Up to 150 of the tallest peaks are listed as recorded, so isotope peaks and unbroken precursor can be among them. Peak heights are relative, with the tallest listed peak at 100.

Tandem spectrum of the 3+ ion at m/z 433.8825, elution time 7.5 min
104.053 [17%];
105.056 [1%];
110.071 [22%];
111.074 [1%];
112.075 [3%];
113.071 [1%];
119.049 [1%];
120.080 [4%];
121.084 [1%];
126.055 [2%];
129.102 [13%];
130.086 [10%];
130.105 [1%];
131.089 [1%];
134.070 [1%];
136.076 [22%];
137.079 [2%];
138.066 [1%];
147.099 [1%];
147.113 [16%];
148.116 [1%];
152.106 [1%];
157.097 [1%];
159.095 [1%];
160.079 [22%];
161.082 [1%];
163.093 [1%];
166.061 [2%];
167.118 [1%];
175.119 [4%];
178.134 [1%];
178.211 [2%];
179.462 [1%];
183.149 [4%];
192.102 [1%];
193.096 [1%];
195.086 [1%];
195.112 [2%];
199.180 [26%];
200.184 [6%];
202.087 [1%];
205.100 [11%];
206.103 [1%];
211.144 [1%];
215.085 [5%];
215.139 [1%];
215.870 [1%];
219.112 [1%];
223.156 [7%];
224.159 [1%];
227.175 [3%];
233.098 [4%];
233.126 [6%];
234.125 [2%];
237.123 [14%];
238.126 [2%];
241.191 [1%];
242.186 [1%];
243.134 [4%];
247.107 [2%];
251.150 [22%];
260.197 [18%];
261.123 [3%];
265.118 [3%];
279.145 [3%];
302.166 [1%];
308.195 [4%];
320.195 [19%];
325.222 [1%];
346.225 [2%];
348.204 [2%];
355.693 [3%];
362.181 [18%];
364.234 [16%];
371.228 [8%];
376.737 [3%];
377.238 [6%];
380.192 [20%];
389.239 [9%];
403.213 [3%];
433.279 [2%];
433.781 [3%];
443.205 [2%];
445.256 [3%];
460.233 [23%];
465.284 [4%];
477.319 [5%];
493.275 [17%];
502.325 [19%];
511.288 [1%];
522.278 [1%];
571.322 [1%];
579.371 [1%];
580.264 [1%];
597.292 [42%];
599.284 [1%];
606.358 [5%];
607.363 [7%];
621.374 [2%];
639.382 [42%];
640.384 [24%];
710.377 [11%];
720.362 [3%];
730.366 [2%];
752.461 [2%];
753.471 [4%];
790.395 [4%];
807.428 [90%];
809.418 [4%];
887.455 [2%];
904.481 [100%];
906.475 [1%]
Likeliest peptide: MTYPPLHGPMR (prob. 99%)
Molecular formula: C58H90N16O14S2 | Mass error: -0.5 ppm | Intensity explained: 52% | Bond coverage: 8 of 10 | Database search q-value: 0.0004 | Observed mass: 1298.626 Da | Order not shown by the fragments: M1-T2, P9-M10
What each peak is:
- y8, 904.48
- y7, 807.43
- y5, 597.29
- y4, 460.23
- Y immonium, 136.08
- int. LH, 251.15
- H immonium, 110.07
- M immonium, 104.05
- int. TY-CO, 237.12
- y6, 710.38
- a2, 205.10
- int. LH-CO, 223.16
- b2-H2O, 215.09
- b2, 233.10
- y1, 175.12
- int. PPL, 308.20
- y7-NH3, 790.40
- int. PL-CO, 183.15
- int. PPLH, 445.26
- y3, 403.21
- int. YP, 261.12
- int. TY, 265.12
- y6++, 355.69
- int. PLH, 348.20
- int. TY-H2O, 247.11
- int. PP, 195.11
- Y immonium 13C, 137.08
- int. TY-CO 13C, 238.13
- y8-NH3, 887.46
- y4-NH3, 443.21
- int. PL, 211.14
- H immonium 13C, 111.07
- y5-NH3, 580.26
- int. LH-CO 13C, 224.16
- y8+++, 302.17
- M immonium 13C, 105.06
- int. PP-CO, 167.12
- int. HG, 195.09
- a2 13C, 206.10

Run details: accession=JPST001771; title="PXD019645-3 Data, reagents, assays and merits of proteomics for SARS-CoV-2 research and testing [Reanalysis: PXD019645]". Cell lysates digested, peptides fractionated into many fractions (possibly stable isotope labelled), analysed by LC-MS/MS on an Orbitrap Fusion Lumos; reanalysed with MaxQuant. Conditions of this sample: material: cells. The enzyme used for digestion was trypsin. Which instrument? Orbitrap Fusion Lumos.